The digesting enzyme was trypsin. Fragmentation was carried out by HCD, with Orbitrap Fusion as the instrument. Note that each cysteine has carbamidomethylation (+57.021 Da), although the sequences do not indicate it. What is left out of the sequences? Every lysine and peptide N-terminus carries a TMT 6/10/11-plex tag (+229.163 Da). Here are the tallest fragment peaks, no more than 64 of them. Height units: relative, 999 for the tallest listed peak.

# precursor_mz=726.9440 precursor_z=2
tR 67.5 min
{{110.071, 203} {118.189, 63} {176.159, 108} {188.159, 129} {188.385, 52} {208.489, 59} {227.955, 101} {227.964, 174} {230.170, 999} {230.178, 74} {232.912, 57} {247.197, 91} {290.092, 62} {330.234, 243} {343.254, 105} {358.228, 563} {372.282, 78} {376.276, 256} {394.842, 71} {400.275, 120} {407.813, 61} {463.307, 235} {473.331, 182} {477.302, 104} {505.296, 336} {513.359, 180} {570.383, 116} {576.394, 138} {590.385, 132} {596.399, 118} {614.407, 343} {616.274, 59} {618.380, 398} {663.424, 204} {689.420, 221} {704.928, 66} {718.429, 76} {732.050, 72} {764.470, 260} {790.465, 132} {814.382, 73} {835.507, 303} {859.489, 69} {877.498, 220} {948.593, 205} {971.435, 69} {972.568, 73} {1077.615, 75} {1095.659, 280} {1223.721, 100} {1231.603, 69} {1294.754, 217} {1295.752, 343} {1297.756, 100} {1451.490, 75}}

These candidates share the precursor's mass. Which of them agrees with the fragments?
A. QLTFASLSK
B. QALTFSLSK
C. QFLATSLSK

Option C: QFLATSLSK. Matched b and y ions by option: 9 for A, 9 for B and 15 for C.

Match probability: 99%
Fragment matches: cleaved tag = 230.170 | b1 = 358.228 | b3 = 618.380 | b2 = 505.296 | y6 = 835.507 | y8 = 1095.659 | y5 = 764.470 | y1 = 376.276 | a1 = 330.234 | y2 = 463.307 | b4 = 689.420 | b6 = 877.498 | y7 = 948.593 | y4 = 663.424 | y3 = 576.394 | b5 = 790.465 | a3 = 590.385 | a2 = 477.302 | precursor-NH3++ = 718.429 | b8 = 1077.615 | b7-H2O = 972.568 | b6-H2O = 859.489